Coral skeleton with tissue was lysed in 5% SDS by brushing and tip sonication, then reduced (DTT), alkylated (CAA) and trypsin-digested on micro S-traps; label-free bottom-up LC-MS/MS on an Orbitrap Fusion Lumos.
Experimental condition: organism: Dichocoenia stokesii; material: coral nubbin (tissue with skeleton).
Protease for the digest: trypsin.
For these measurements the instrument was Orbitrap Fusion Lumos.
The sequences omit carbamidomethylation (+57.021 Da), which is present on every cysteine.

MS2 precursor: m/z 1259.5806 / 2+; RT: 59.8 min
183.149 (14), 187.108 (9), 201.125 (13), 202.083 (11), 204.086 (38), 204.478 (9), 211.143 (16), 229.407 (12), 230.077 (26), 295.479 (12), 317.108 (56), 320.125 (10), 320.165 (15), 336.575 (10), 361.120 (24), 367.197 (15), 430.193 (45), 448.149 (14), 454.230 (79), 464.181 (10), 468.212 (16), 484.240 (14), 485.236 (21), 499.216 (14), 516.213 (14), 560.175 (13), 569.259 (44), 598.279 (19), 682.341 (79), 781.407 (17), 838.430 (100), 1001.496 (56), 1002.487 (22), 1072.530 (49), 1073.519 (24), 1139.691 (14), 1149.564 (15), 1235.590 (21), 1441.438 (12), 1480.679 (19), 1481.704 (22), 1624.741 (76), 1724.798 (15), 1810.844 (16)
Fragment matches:
- y3 +GYK, 367.197
- y4 +S, 454.230
- y5 +D, 569.259
- y6 +L, 682.341
- y7 +V, 781.407
- y8 +G, 838.430
- y9 +Y, 1001.496
- y10 +A, 1072.530
- y11 +Y, 1235.590
- y14 +GST, 1480.679
- y16 +GS, 1624.741
- y18 +SV, 1810.844
- b2 +LS, 201.125
- b4 +ND, 430.193
- SV internal, 187.108
- SN internal, 202.083
- ND internal, 230.077
- SND internal, 317.108
- NDM internal, 361.120
- SNDM internal, 448.149
- TYAY internal, 499.216
Peptide call: LSNDMFSVGSGSTYAYGVLDSGYK, 0.99
Mods: none
Elemental formula: C111H164N26O39S
Calculated monoisotopic mass: 2517.1370 Da
Precursor error: +3.8 ppm
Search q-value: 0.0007
Measured neutral mass: 2517.147 Da